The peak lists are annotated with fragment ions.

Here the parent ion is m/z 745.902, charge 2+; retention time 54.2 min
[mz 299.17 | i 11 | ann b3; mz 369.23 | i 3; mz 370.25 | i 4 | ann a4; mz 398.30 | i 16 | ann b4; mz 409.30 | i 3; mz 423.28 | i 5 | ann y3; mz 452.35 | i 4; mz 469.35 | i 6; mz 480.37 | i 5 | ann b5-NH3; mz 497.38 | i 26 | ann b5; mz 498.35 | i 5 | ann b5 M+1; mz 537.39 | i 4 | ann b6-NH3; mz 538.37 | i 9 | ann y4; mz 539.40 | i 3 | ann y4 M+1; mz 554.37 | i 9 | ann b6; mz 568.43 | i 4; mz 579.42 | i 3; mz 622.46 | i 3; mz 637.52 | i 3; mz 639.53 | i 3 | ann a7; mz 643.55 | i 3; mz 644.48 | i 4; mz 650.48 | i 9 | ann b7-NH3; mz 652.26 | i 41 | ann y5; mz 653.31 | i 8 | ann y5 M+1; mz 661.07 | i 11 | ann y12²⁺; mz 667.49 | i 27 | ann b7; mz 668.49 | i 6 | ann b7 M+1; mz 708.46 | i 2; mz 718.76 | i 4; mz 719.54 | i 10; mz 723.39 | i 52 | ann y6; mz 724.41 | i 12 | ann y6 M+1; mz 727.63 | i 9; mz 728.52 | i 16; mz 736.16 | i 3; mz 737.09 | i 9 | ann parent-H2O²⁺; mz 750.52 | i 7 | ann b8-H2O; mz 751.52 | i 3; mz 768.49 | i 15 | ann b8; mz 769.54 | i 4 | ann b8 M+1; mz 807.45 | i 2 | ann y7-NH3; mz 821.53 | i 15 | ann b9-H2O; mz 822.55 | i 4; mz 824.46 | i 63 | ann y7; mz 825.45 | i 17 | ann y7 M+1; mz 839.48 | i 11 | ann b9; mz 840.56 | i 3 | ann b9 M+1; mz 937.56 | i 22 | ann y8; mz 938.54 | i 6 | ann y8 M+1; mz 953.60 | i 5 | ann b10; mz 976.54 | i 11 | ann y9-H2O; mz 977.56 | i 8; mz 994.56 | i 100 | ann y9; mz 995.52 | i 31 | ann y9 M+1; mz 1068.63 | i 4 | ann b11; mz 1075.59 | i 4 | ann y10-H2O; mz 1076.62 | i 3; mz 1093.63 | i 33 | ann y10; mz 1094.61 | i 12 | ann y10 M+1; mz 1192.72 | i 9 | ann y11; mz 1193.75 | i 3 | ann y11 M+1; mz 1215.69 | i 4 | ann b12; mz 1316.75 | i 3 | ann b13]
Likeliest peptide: VAQVVGLTANDFTR (0.99)
Modified residues: none; Theoretical neutral mass: 1489.7889 Da; Explained intensity: 87%; Protein match: Nuclease SbcCD subunit C (sbcC, Q18AP3); Location: 131-144; Taxon: Clostridioides difficile; Stretches of unproven order: V1-A2

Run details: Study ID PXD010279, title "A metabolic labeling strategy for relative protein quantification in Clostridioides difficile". The origin of the sample is Clostridioides difficile 630. The study establishes 15N metabolic labeling for relative protein quantification in Clostridioides difficile 630Δerm. Cytosolic proteomes of cells grown in complex medium (BHI) and two minimal media (CDMM, CDCM), harvested in late exponential and early stationary phase in biological triplicates, were spiked with a 15N-labelled heavy standard and compared with label-free quantification (NSAF, LFQ). Protease for the digest: trypsin. The measurements used LTQ Orbitrap Velos as the mass spectrometer and CID for fragmentation. Fragment m/z values are accurate only to about 0.5.